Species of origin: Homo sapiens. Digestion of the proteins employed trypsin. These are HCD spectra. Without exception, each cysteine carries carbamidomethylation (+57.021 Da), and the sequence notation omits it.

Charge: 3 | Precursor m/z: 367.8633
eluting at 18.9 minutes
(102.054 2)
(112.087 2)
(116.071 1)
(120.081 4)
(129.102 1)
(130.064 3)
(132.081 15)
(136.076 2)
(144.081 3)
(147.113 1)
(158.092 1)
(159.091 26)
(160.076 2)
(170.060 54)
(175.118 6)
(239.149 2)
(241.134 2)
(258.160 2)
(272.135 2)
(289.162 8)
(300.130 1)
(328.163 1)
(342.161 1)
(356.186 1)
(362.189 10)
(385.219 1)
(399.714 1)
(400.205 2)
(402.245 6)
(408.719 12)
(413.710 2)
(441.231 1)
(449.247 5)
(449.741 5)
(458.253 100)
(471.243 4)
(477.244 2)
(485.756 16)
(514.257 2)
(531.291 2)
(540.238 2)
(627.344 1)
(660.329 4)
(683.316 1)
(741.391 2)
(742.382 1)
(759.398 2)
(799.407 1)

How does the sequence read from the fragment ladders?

Neutral mass 1100.568 Da (precursor m/z 367.8633, 3+).

y ladder from the C-terminus, baseline water + proton = 19.018:
y1 175.118: +156.100 = R
y2 289.162: +114.044 = N
y3 402.245: +113.083 = L/I
y4 531.291: +129.046 = E
y5 660.329: +129.038 = E
From the last y ion to the intact peptide (MH+): 441.25 = an unread stretch

Combined: [gap 441.25]EELNR. These steps give only the mass of each gap. L stands for leucine or isoleucine, which have the same mass.

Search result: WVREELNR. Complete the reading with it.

441.25 = WVR (calculated 441.249)
The whole peptide comes to 1100.573 Da, against 1100.568 measured.

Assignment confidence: 99%
Peak labels: 102.054 -> Imm-E, 112.087 -> Imm-R-17, 158.092 -> y1-17, 159.091 -> Imm-W, 175.118 -> y1, 258.160 -> a2, 272.135 -> y2-17, 289.162 -> y2, 342.161 -> b5-17^2, 362.189 -> prec-17^3, 385.219 -> y3-17, 399.714 -> y6-18^2, 400.205 -> y6-17^2, 402.245 -> y3, 408.719 -> y6^2, 449.247 -> y7-18^2, 449.741 -> y7-17^2, 458.253 -> y7^2, 514.257 -> y4-17, 531.291 -> y4, 660.329 -> y5, 683.316 -> b5-17, 799.407 -> y6-17